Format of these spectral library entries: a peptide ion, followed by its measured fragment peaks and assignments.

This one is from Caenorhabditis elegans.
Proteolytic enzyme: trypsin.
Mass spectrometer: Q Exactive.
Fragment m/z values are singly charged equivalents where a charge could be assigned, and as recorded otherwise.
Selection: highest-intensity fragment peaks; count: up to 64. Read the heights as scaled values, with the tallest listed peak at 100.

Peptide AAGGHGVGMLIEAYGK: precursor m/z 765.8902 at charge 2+
picco 147.113: 15 "y1" | picco 174.160: 8 | picco 186.124: 3 "y2-H2O" | picco 204.134: 27 "y2" | picco 214.119: 3 "int GVG" | picco 241.093: 5 | picco 248.665: 3 | picco 261.156: 4 | picco 331.139: 3 | picco 360.165: 6 |
picco 361.148: 4 | picco 366.189: 16 "a5" | picco 367.198: 23 "y3" | picco 378.175: 6 | picco 394.184: 3 "b5" | picco 438.233: 11 "y4" | picco 442.813: 3 | picco 445.708: 15 | picco 451.205: 3 "b6" | picco 469.277: 3 |
picco 476.249: 8 | picco 481.223: 5 | picco 496.236: 3 | picco 531.264: 4 | picco 544.762: 13 | picco 550.274: 4 "b7" | picco 557.950: 3 | picco 567.278: 15 "y5" | picco 605.286: 5 | picco 607.299: 9 "b8" |
picco 638.336: 7 | picco 664.311: 5 | picco 721.338: 27 | picco 723.338: 24 | picco 756.880: 4 "p-H2O^2+" | picco 781.345: 24 | picco 851.418: 15 "b10" | picco 918.404: 72 | picco 925.422: 5 | picco 980.465: 5 |
picco 981.501: 13 "y9" | picco 982.462: 17 | picco 989.442: 56 | picco 994.398: 4 | picco 1039.474: 36 | picco 1093.544: 12 "b12" | picco 1126.503: 47 | picco 1137.593: 7 "y11" | picco 1164.581: 6 "b13" | picco 1208.578: 5 |
picco 1217.554: 70 | picco 1316.628: 8 | picco 1530.764: 100 "p"
Est. probability: 0.99

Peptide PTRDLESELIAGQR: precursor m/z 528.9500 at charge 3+
picco 147.112: 4 | picco 150.083: 3 | picco 152.056: 10 | picco 158.093: 5 "y1-NH3" | picco 159.091: 3 | picco 175.118: 15 "y1" | picco 199.180: 22 | picco 217.082: 4 "int ES" | picco 286.140: 7 | picco 324.093: 3 |
picco 360.199: 29 "y3" | picco 389.964: 3 | picco 400.199: 6 "b7^2+" | picco 431.235: 100 "y4" | picco 441.247: 6 | picco 446.183: 3 | picco 450.725: 7 | picco 455.719: 8 "b8-H2O^2+" | picco 464.722: 9 "b8^2+" | picco 470.237: 4 "b4" |
picco 544.318: 49 "y5" | picco 583.323: 4 "b5" | picco 635.202: 3 | picco 635.308: 3 | picco 636.845: 4 | picco 656.834: 3 | picco 657.406: 10 "y6" | picco 712.365: 13 "b6" | picco 733.649: 4 | picco 900.440: 6 "a8" |
picco 928.438: 74 "b8" | picco 975.431: 19 | picco 977.427: 4 | picco 990.464: 4 | picco 1041.521: 17 "b9" | picco 1553.633: 4
Est. probability: 0.99

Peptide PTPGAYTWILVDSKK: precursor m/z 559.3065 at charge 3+
picco 147.113: 10 "y1" | picco 155.081: 21 "int PG" | picco 159.091: 82 "W immonium" | picco 171.113: 72 "a2" | picco 175.118: 43 | picco 185.164: 6 | picco 187.086: 7 | picco 189.890: 5 | picco 196.240: 6 | picco 199.108: 55 "b2" |
picco 216.134: 10 "int SK" | picco 226.119: 32 "int PGA" | picco 234.122: 16 | picco 246.155: 51 | picco 248.252: 10 | picco 248.534: 6 | picco 248.722: 5 | picco 293.727: 6 | picco 324.758: 7 | picco 361.188: 13 |
picco 362.238: 30 "y3" | picco 389.183: 6 "int PGAY" | picco 472.218: 20 | picco 477.266: 43 "y4" | picco 485.219: 10 | picco 543.253: 13 | picco 576.334: 50 "y5" | picco 670.317: 12 "b7-H2O" | picco 676.297: 9 | picco 689.419: 100 "y6" |
picco 727.330: 14 | picco 784.363: 8 | picco 802.500: 14 "y7" | picco 803.508: 16 | picco 988.595: 9 | picco 1089.630: 9 "y9" | picco 1477.803: 33 "y13" | picco 1706.188: 7
Est. probability: 0.99

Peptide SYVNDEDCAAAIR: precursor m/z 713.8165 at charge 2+
picco 147.112: 6 | picco 152.057: 9 | picco 158.859: 5 | picco 173.092: 5 | picco 175.119: 29 "y1" | picco 175.536: 5 | picco 186.124: 8 | picco 197.130: 5 | picco 215.140: 14 | picco 223.108: 100 "a2" |
picco 238.532: 7 | picco 244.651: 5 | picco 251.066: 8 | picco 251.102: 69 "b2" | picco 303.176: 11 | picco 322.028: 5 | picco 323.034: 5 | picco 350.171: 6 "b3" | picco 394.176: 5 | picco 422.084: 10 |
picco 440.752: 6 | picco 453.315: 5 | picco 501.313: 9 "y5" | picco 503.260: 6 | picco 518.948: 5 | picco 550.610: 5 | picco 604.321: 11 "y6" | picco 635.643: 5 | picco 647.356: 5 | picco 689.321: 33 |
picco 719.353: 12 "y7" | picco 848.395: 26 "y8" | picco 963.421: 31 "y9" | picco 971.964: 9 | picco 982.474: 6 | picco 988.487: 7 | picco 1077.455: 84 "y10" | picco 1176.535: 12 "y11"
Est. probability: 0.99

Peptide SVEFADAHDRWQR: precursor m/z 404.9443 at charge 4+
picco 143.118: 16 | picco 147.113: 18 | picco 149.023: 3 | picco 157.133: 7 | picco 159.113: 100 "a2" | picco 171.113: 2 | picco 173.128: 2 | picco 175.119: 21 "y1" | picco 186.091: 4 | picco 187.072: 2 "int AD" |
picco 187.108: 12 "b2" | picco 191.118: 15 "int FA-CO" | picco 201.123: 3 | picco 215.139: 26 | picco 219.113: 3 "int FA" | picco 226.120: 2 | picco 231.113: 29 | picco 243.134: 13 | picco 249.123: 15 | picco 249.160: 9 |
picco 259.107: 4 | picco 261.156: 13 | picco 277.121: 2 | picco 277.154: 2 | picco 302.148: 2 | picco 304.161: 2 | picco 323.183: 8 "y4^2+" | picco 323.500: 2 "y7^3+" | picco 359.498: 2 | picco 361.841: 2 "y8^3+" |
picco 367.541: 3 | picco 380.171: 2 | picco 380.695: 3 "y5^2+" | picco 385.517: 3 "y9^3+" | picco 408.225: 6 | picco 409.227: 8 | picco 440.709: 2 "y6-NH3^2+" | picco 465.549: 3 | picco 471.555: 7 | picco 488.280: 4 |
picco 489.258: 3 "y3" | picco 509.271: 2 | picco 519.284: 2 | picco 531.287: 2 | picco 533.748: 9 "y8-NH3^2+" | picco 564.313: 11 | picco 565.317: 43 | picco 568.773: 3 "y9-H2O^2+" | picco 569.264: 4 "y9-NH3^2+" | picco 582.772: 3 |
picco 589.319: 12 | picco 625.311: 3 | picco 638.319: 2 | picco 660.355: 10 | picco 676.350: 5 | picco 694.359: 30 | picco 897.445: 19 "y6" | picco 951.457: 5 "y7-NH3" | picco 968.481: 83 "y7" | picco 1003.555: 9 |
picco 1083.504: 49 "y8" | picco 1154.542: 80 "y9" | picco 1301.606: 11 "y10" | picco 1517.821: 2
Est. probability: 0.99